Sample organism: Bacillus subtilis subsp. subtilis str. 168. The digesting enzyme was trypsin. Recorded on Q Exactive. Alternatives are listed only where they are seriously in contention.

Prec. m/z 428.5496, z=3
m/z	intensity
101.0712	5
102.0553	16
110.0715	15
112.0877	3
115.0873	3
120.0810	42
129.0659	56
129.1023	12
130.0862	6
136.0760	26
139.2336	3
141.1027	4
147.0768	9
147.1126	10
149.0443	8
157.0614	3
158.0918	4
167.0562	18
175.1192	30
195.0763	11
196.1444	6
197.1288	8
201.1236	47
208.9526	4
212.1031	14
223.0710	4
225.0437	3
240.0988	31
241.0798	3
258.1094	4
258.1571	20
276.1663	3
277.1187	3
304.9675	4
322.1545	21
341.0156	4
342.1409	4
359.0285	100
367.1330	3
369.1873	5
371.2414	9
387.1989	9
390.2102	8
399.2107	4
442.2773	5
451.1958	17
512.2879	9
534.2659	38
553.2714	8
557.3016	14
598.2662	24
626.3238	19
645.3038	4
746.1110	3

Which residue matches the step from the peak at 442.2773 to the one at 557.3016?
A difference of 115.0243 is observed; it matches aspartate (D), residue mass 115.0269.

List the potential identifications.
* RTLADSSYNTR	high

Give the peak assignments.
112.0877: immonium R-NH3
136.0760: immonium Y
158.0918: y1-NH3
175.1192: y1
258.1571: b2
276.1663: y2
371.2414: b3
390.2102: y3
442.2773: b4
553.2714: y4
557.3016: b5
626.3238: b6-H2O

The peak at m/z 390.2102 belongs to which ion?
The signal at m/z 390.2102 is annotated y3: the last 3 residues (NTR), charge 1+.

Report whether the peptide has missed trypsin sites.
Cleavage did not occur after R1; the total is 1.

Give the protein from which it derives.
Galactokinase (galK, P39574), residues 217 to 227.

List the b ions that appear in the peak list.
b2, b3, b4 and b5.